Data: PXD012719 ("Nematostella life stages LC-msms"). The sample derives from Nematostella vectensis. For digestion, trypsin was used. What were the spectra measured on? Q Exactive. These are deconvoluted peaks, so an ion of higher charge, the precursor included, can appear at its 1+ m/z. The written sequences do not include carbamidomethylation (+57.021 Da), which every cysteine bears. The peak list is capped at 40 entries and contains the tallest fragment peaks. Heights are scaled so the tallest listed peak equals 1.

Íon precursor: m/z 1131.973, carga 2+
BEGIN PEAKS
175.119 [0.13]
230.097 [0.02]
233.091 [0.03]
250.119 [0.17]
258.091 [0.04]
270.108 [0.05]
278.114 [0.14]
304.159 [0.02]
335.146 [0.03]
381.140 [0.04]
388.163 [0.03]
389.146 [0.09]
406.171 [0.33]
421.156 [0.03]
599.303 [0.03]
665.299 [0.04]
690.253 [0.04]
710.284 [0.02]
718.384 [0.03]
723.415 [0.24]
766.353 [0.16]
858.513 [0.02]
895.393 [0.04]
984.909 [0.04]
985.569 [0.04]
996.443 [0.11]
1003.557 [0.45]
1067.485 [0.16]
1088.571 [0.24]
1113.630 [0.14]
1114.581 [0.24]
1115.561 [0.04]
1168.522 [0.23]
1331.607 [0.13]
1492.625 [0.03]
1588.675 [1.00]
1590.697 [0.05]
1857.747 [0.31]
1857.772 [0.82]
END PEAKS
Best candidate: NYQPGDPCYTATETTTQCR, very strong, 99%
Chemical formula: C92H139N27O36S2
Monoisotopic mass: 2261.9317 Da
Share of listed intensity explained: 66%
Backbone bonds with an ion: 12 of 18
Organism: Nematostella vectensis
Measured neutral mass: 2261.931 Da
Labelled peaks:
1588.675 y13
1857.772 y16
406.171 b3
1168.522 y10
250.119 a2
1067.485 y9
766.353 y6
278.114 b2
175.119 y1
1331.607 y11
996.443 y8
389.146 b3-17
270.108 int(PGD)
258.091 int(PC)
984.909 y17-17^2+
690.253 int(PGDPCY)
895.393 y7
665.299 y5
421.156 int(PCY)
335.146 y2
388.163 b3-18
230.097 int(PC-28)